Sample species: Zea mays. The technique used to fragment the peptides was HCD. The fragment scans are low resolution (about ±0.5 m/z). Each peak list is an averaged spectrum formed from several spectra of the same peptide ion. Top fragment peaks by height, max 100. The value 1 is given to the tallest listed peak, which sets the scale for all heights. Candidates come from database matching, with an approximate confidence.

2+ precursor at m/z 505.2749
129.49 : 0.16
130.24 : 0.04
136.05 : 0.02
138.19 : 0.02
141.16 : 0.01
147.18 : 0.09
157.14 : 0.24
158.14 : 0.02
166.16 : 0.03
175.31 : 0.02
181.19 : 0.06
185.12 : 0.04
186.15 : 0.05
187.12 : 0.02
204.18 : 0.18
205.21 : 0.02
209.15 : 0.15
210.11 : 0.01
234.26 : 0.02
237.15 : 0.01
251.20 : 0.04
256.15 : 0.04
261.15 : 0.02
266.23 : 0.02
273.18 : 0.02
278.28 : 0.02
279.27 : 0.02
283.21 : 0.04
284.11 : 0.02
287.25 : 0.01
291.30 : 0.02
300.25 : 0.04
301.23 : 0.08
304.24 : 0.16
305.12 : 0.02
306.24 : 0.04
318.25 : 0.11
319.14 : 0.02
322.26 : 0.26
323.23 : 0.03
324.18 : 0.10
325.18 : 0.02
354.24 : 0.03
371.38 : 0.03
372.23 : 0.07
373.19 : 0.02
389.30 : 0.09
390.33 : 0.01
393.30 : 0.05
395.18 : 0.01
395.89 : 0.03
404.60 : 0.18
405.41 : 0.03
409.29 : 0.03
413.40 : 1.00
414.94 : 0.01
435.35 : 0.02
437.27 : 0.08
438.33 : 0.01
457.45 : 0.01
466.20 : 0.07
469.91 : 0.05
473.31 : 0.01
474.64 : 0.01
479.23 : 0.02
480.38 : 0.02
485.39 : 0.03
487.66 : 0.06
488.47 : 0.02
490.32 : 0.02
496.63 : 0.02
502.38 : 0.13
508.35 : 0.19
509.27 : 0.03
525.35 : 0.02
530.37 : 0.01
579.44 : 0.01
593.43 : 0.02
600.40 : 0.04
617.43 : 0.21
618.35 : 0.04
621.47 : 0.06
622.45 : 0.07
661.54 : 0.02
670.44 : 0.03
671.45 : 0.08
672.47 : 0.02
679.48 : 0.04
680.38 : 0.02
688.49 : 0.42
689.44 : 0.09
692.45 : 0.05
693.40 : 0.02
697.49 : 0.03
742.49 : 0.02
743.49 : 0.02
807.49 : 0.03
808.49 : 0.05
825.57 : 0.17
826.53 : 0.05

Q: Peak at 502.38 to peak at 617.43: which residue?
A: The separation is 115.05, consistent with aspartate (D) at residue mass 115.03.

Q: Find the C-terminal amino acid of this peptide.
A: Lysine, written K.

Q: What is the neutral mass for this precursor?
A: Computed: 1008.535 Da. Method: (m/z − 1.00728) × 2.

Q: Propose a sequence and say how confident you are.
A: AIHADIANGK, probability 0.99

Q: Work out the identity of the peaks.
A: y1 147.18, y2 204.18, y3 318.25, y4 389.30, y5 502.38, y6 617.43, y7 688.49, y8 825.57, y8++ 413.40, b2 185.12, b3 322.26, b4 393.30, b5 508.35, b6 621.47, b7 692.45, y3-NH3 301.23, y4-H2O 371.38, y4-NH3 372.23, y5-NH3 485.39, y6-NH3 600.40, y7-H2O 670.44, y7-NH3 671.45, y8-H2O 807.49, y8-NH3 808.49, b3-H2O 304.24, a2 157.14, a6 593.43, y4-NH3 13C 373.19, y4 13C 390.33, b5 13C 509.27, y6 13C 618.35, y7-NH3 13C 672.47, y7 13C 689.44, b7 13C 693.40, y8 13C 826.53